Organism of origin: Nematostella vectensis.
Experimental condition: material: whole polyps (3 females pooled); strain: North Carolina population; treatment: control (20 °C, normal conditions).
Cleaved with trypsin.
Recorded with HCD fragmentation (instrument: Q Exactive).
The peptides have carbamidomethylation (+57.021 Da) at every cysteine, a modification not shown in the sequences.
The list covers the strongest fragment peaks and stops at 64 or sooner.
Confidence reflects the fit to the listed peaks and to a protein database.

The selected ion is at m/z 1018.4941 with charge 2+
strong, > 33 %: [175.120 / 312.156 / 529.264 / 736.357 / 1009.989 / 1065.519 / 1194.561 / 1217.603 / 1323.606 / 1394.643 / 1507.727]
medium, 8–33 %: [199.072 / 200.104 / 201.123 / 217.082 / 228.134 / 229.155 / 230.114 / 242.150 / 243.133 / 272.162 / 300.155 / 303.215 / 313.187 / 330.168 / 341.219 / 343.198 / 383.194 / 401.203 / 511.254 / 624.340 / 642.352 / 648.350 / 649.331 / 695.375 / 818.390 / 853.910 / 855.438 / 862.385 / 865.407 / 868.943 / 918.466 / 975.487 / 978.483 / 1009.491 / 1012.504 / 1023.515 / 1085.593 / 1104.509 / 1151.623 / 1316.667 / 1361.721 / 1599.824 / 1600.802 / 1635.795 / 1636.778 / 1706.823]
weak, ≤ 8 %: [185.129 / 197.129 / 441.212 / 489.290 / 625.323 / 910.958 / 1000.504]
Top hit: ESLAQLAEESLESCWKR
Estimated probability: 0.99
PTMs: only the fixed ones; Elemental formula: C86H138N24O31S; Mass error: +2.7 ppm; Explained intensity: 73%; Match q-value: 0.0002; Observed mass: 2034.974 Da; Residues whose order the peaks leave open: E1-S2
Assigned peaks:
* 175.120 = y1
* 303.215 = y2
* 489.290 = y3
* 649.331 = y4
* 736.357 = y5
* 865.407 = y6
* 978.483 = y7
* 1065.519 = y8
* 1194.561 = y9
* 1323.606 = y10
* 1394.643 = y11
* 1507.727 = y12
* 1635.795 = y13
* 818.390 = y13++
* 1706.823 = y14
* 853.910 = y14++
* 217.082 = b2
* 330.168 = b3
* 401.203 = b4
* 529.264 = b5
* 642.352 = b6
* 199.072 = b2-H2O
* 312.156 = b3-H2O
* 383.194 = b4-H2O
* 511.254 = b5-H2O
* 624.340 = b6-H2O
* 625.323 = b6-NH3
* 695.375 = b7-H2O
* 1009.491 = prec-H2O++
* 1009.989 = prec-NH3++
* 185.129 = int. LA
* 200.104 = int. AQ
* 201.123 = int. SL
* 242.150 = int. QL
* 243.133 = int. LE
* 272.162 = int. SLA
* 313.187 = int. LAQ